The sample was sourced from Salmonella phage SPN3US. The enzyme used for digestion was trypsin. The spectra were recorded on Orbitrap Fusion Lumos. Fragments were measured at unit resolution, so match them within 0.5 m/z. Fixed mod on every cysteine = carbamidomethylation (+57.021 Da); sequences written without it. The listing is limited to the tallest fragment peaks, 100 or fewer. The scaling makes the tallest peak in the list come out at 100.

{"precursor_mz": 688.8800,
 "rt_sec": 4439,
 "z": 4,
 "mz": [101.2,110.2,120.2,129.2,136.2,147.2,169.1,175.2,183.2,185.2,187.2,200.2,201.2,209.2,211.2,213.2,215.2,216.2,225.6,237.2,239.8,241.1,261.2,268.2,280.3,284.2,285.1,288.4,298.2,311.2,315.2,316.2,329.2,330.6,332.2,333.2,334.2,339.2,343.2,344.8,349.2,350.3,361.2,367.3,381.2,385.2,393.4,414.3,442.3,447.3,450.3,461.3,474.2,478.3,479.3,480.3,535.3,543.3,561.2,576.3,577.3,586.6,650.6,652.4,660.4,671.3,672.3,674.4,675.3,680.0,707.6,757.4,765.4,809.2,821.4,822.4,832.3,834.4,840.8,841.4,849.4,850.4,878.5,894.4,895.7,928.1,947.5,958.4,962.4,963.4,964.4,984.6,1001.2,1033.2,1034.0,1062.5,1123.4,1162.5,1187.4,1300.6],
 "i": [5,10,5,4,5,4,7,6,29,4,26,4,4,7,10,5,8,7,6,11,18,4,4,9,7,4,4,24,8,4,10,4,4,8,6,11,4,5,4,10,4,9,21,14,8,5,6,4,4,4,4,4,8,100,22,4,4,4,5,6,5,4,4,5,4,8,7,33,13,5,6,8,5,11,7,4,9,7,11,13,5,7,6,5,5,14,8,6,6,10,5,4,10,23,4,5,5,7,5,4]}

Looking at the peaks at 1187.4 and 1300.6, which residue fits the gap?
Gap: 113.2 | Match: leucine or isoleucine (L/I) | Residue mass: 113.1

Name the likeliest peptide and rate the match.
HVLQPLPLSSPAVIITQHM(+15.99)PPGFTR
Probability correct: 0.98

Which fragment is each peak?
m/z 175.2: y_1
m/z 674.4: y_6
m/z 821.4: y_7
m/z 1187.4: y_10
m/z 1300.6: y_11
m/z 707.6: y_12 2+
m/z 841.4: y_15 2+
m/z 928.1: y_17 2+
m/z 984.6: y_18 2+
m/z 1033.2: y_19 2+
m/z 237.2: b_2
m/z 350.3: b_3
m/z 478.3: b_4
m/z 239.8: b_4 2+
m/z 288.4: b_5 2+
m/z 344.8: b_6 2+
m/z 332.2: b_3-H2O
m/z 461.3: b_4-NH3
m/z 209.2: a_2
m/z 120.2: F immonium
m/z 479.3: b_4 M+1
m/z 675.3: y_6 M+1
m/z 822.4: y_7 M+1

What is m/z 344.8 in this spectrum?
The identity of the m/z 344.8 peak is b_6 2+: the first 6 residues (HVLQPL), charge 2+.

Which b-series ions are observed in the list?
b2, b3, b4, b5 and b6.

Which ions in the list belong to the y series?
y1, y6, y7, y10, y11, y12, y15, y17, y18 and y19.